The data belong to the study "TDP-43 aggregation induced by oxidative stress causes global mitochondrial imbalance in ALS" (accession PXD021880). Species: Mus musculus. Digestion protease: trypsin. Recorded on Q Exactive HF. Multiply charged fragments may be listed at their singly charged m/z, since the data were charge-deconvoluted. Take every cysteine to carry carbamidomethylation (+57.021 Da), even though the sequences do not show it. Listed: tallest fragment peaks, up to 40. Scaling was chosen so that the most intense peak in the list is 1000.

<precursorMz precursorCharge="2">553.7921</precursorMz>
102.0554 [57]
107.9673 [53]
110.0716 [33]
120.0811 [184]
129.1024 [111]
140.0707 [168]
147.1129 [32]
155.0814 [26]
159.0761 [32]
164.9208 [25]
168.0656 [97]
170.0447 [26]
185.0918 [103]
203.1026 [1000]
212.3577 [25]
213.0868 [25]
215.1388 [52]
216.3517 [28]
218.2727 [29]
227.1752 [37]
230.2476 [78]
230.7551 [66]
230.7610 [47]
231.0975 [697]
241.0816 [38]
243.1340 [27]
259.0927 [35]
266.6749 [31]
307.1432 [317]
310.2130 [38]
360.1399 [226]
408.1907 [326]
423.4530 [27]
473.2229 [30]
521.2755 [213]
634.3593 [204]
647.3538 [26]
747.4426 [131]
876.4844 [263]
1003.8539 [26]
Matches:
1) TEELLLTCK	0.99
Mods: only the fixed ones
Calculated mass: 1105.5689 Da
Error: +0.7 ppm
Bond coverage: 7 of 8
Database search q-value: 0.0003
From protein: Pseudouridylate synthase RPUSD4, mitochondrial (Rpusd4, Q9CWX4)
Residues: 336-344
Observed mass: 1105.570 Da
Peak labels:
203.1026 → a2
231.0975 → b2
408.1907 → y3
307.1432 → y2
876.4844 → y7
360.1399 → b3
521.2755 → y4
634.3593 → y5
747.4426 → y6
129.1024 → y1-H2O
102.0554 → imm(E)
215.1388 → int(LT)
241.0816 → int(EE-H2O)
227.1752 → int(LL)
259.0927 → int(EE)
147.1129 → y1
473.2229 → b4
243.1340 → int(EL)
213.0868 → b2-H2O